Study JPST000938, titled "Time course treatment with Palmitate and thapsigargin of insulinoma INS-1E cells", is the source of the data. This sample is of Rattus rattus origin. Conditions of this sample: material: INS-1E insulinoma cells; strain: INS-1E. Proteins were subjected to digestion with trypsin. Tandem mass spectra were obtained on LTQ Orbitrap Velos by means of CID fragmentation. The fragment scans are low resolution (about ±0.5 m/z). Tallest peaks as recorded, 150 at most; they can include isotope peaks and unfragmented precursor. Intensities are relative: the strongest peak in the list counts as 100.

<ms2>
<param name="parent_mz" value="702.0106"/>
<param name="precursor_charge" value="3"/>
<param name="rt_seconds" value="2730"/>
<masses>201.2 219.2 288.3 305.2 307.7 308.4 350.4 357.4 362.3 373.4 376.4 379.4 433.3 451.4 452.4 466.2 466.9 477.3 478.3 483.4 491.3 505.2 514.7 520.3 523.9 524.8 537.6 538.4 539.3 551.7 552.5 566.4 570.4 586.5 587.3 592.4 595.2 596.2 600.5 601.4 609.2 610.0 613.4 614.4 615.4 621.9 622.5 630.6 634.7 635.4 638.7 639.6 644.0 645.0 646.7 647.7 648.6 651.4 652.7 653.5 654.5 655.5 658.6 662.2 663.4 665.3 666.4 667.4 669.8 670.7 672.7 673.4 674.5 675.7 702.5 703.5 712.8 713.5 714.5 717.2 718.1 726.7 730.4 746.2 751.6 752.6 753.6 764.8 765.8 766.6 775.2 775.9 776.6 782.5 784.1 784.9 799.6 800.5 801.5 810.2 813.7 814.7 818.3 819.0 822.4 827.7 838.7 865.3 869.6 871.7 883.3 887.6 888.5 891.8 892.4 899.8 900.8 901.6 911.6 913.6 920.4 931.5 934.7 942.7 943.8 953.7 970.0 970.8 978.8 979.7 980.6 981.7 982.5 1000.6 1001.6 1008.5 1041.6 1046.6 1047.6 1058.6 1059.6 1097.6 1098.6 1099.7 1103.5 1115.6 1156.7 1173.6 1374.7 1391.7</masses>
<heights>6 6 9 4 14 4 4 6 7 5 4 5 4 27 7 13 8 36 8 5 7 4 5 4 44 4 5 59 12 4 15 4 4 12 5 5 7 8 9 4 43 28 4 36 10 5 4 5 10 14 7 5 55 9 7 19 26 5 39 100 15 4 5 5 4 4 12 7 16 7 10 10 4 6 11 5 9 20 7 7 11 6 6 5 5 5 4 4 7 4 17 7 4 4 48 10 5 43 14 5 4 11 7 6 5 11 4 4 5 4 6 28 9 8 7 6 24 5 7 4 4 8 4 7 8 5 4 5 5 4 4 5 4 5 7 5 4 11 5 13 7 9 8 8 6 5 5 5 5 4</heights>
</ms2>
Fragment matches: 451.4 [y1] | 538.4 [y2] | 653.5 [y3] | 800.5 [y4] | 887.6 [y5] | 1001.6 [y6] | 1058.6 [y7] | 1173.6 [y8] | 1391.7 [y9] | 814.7 [y11²⁺] | 362.3 [b1] | 477.3 [b2] | 614.4 [b3] | 307.7 [b3²⁺] | 713.5 [b4] | 931.5 [b5] | 1046.6 [b6] | 523.9 [b6²⁺] | 1103.5 [b7] | 552.5 [b7²⁺] | 609.2 [b8²⁺] | 652.7 [b9²⁺] | 784.1 [b11²⁺] | 827.7 [b12²⁺] | 635.4 [y3-H2O] | 782.5 [y4-H2O] | 600.5 [b8-H2O²⁺] | 644.0 [b9-H2O²⁺] | 452.4 [y1 13C] | 478.3 [b2 13C] | 539.3 [y2 13C] | 615.4 [b3 13C] | 654.5 [y3 13C] | 714.5 [b4 13C] | 801.5 [y4 13C] | 888.5 [y5 13C] | 1047.6 [b6 13C] | 1059.6 [y7 13C]
Possible sequences:
- [iTRAQ8plex]-GDHVW[Dioxidation]DGNSFDSK[iTRAQ8plex] 0.90
Monoisotopic mass: 2103.0119 Da
Precursor mass error: -0.9 ppm
Explained intensity: 52%
Cleavages seen: 12 of 12
Protein: Peptidylglycine alpha-amidating monooxygenase (Pam, P14925)
Residues: 534-546
Residues whose order the peaks leave open: none